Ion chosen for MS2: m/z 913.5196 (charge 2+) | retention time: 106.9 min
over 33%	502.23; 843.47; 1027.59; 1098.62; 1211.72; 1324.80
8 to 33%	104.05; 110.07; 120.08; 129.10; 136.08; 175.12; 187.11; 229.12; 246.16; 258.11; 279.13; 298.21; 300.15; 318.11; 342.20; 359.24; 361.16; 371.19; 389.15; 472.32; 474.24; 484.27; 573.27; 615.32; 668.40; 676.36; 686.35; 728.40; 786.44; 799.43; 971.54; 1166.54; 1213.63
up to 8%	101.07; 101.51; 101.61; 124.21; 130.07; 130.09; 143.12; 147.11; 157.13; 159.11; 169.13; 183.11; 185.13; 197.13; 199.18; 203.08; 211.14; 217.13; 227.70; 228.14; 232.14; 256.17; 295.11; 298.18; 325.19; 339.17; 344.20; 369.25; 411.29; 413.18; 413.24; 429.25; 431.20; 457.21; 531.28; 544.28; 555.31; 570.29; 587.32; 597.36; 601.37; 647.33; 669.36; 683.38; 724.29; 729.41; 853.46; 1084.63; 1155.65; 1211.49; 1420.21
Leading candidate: MADAIILAIAGGQELLAR (near certain)
Modifications: none
Molecular formula: C80H140N22O24S
Error: +6.3 ppm
Backbone bonds with an ion: 15 of 17
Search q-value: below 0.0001
Taxon: Homo sapiens
Ions assigned:
m/z 101.07: Imm-Q
m/z 104.05: Imm-M
m/z 157.13: AI-CO internal
m/z 175.12: y1
m/z 185.13: AI internal
m/z 203.08: b2
m/z 246.16: y2
m/z 256.17: AIA internal
m/z 258.11: QE internal
m/z 298.21: AII internal
m/z 300.15: DAI internal
m/z 318.11: b3
m/z 359.24: y3
m/z 361.16: a4
m/z 369.25: LAIA internal
m/z 371.19: QEL internal
m/z 389.15: b4
m/z 411.29: AIIL internal
m/z 413.24: DAII internal
m/z 472.32: y4
m/z 474.24: a5
m/z 484.27: QELL internal
m/z 502.23: b5
m/z 587.32: a6
m/z 601.37: y5
m/z 615.32: b6
m/z 728.40: b7
m/z 729.41: y6
m/z 786.44: y7
m/z 799.43: b8
m/z 843.47: y8
m/z 1027.59: y10
m/z 1098.62: y11
m/z 1211.72: y12
m/z 1324.80: y13

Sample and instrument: The sample analysed here came from Homo sapiens. Conditions of this sample: strain: VCaP; material: prostate cancer cell line. Peptides were produced with trypsin as the protease. Fragmentation: HCD; instrument: Q Exactive Plus.